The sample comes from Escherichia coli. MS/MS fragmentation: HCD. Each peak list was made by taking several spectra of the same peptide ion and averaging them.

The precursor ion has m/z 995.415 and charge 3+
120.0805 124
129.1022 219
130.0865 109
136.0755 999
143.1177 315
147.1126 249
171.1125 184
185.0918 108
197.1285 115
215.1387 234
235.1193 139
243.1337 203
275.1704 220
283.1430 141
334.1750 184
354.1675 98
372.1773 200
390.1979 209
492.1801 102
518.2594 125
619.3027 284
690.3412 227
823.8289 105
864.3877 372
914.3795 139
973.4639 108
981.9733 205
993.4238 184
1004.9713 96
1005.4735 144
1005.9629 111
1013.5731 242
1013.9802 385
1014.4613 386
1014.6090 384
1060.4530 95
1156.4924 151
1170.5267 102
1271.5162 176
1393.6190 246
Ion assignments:
m/z 120.0805: immonium F
m/z 129.1022: y1-H2O
m/z 130.0865: y1-NH3
m/z 136.0755: immonium Y
m/z 143.1177: a2
m/z 147.1126: y1
m/z 171.1125: b2
m/z 235.1193: int PH
m/z 275.1704: y3
m/z 334.1750: b3
m/z 390.1979: y4
m/z 518.2594: y5
m/z 619.3027: y6
m/z 690.3412: y7
m/z 1393.6190: b12
Likeliest peptide: AVYFPHQASNYDPDYDYEC(+15.99)ATQDGAK
Confidence in the match: 90%
Other possibilities: none found
Mods: oxidation on C19; Formula: C131H178N32O47S; Calculated mass: 2983.2243 Da; Bonds covered: 9 of 25; Order taken from the database: A1-V2, F4-D12, P13-C19, G24-A25